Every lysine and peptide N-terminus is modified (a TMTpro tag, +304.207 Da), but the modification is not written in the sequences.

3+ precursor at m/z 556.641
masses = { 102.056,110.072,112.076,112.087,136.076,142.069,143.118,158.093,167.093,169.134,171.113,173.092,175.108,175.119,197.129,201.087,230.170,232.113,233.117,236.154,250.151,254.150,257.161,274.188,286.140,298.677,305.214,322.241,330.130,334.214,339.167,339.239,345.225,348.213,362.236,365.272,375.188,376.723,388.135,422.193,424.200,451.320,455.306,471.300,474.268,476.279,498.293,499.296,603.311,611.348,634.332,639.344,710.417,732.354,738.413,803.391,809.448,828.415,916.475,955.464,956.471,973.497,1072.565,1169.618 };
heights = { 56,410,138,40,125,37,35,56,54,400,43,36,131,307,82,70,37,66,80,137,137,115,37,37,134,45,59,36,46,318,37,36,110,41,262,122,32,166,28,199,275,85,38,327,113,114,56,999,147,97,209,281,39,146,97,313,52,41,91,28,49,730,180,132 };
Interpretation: GHPVGLAEEEAVR
ID confidence: almost certain
Modified residues: only the fixed ones
Molecular formula: C66[13C]7H119N19[15N]2O23
Matched intensity: 65%
Backbone bonds with an ion: 12 of 12
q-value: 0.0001
Protein match: Tripartite motif-containing protein 14 (Trim14, Q8BVW3)
Protein positions: 53-65
Species: Mus musculus
Measured neutral mass: 1666.901 Da
Fragment matches: b2 (499.30), y9 (973.50), imm(H) (110.07), internal PV-28 (169.13), a2 (471.30), y7 (803.39), y1 (175.12), b1 (362.24), y10 (1072.57), b5^2 (376.72), y5 (603.31), y6 (732.35), b2^2 (250.15), y11 (1169.62), internal PVG (254.15), y4 (474.27), y3 (345.23), y8 (916.48), internal PV (197.13), internal AE (201.09), intact tag (305.21), y1-17 (158.09), imm(E) (102.06), y9-17 (956.47), internal AEE (330.13), b3^2 (298.68), internal GL (171.11), b4^2 (348.21), imm(R-17) (112.09), y2-17 (257.16), y2 (274.19), internal AE-28 (173.09), internal GL-28 (143.12), internal EEE (388.14)

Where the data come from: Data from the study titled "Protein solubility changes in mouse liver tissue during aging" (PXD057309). The sample was obtained from Mus musculus. Digest: trypsin. Instrument: Orbitrap Exploris 480; fragmentation: HCD.